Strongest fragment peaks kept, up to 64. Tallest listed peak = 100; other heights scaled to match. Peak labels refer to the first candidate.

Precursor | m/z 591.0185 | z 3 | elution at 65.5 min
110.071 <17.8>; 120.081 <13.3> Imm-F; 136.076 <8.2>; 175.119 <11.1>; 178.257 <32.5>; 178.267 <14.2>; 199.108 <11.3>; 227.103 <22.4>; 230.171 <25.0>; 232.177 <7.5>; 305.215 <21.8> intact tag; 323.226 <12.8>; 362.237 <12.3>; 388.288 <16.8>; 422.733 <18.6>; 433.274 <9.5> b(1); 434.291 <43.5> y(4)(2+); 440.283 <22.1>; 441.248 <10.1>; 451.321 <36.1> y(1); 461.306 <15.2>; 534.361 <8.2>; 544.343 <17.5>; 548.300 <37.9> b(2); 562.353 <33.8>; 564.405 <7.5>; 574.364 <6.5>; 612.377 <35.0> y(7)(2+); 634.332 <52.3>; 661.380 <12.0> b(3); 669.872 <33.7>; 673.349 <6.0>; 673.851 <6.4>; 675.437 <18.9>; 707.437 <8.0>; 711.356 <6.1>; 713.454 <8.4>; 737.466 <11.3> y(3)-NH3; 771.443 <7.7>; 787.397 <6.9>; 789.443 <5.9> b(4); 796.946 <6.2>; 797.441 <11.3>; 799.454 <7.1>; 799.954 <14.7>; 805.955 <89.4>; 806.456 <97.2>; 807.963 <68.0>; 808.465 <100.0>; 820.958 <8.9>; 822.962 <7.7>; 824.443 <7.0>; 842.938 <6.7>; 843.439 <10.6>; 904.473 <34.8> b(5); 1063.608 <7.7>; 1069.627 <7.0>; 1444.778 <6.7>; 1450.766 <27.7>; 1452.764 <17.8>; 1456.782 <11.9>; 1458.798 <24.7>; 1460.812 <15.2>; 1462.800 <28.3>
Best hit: (tmtpro)-QDLQDLFRK(tmtpro)
Probability: 99%
Theoretical neutral mass: 1770.0285 Da
Error: +2.9 ppm
Bonds covered: 6 of 8
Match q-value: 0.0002
Protein match: Carnitine O-palmitoyltransferase 1, muscle isoform (Cpt1b, Q924X2)
Location: 627-635

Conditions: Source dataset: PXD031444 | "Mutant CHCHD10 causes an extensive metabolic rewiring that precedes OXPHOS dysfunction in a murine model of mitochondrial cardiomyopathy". The analysed material came from Mus musculus. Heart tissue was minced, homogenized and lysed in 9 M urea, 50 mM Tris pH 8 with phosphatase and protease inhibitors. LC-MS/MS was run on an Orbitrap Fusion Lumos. Sample conditions: material: heart. Protease: trypsin. The instrument was Orbitrap Fusion Lumos, and the fragmentation method was HCD.